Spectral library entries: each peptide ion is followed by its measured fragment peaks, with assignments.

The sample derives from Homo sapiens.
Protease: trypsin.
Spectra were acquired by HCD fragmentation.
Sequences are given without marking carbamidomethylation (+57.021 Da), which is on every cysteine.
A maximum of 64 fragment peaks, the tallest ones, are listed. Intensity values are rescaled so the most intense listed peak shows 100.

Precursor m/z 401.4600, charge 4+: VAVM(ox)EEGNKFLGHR
101.072/8
102.056/20 <imm. E>
103.055/6
110.072/31 <imm. H>
112.088/7 <imm. R-NH3>
115.087/7
116.071/6
120.081/100 <imm. F>
129.066/6
129.102/88
130.087/15
136.076/20
143.118/63 <a2>
147.113/16
155.081/5
157.133/8
158.093/10 <y1-NH3>
166.086/22
167.093/12
171.113/22 <b2>
171.149/5
173.129/22
175.119/58 <y1>
183.113/12
185.092/5
187.144/5
197.129/7
201.124/7
213.087/6
221.084/6
225.043/10
226.118/11
239.094/10
244.165/5
277.084/6 <M(ox)E internal>
283.141/5
295.103/12
299.062/6
312.175/6 <y2>
312.699/6
361.225/13
367.071/8
369.199/38 <y3>
409.753/10
435.232/5
441.247/8
458.277/7
464.755/7 <y8²⁺>
482.284/33 <y4>
520.274/7 <y9-H2O²⁺>
527.293/5
529.287/7 <y9²⁺>
584.799/5 <y10-H2O²⁺>
585.292/5 <y10-NH3²⁺>
593.800/9 <y10²⁺>
616.374/5
627.304/5
629.353/27 <y5>
635.321/10 <y11-CH4SO²⁺>
667.317/7 <y11²⁺>
687.410/8
757.442/5 <y6>
774.426/8
928.508/5 <y8>
How sure: 0.90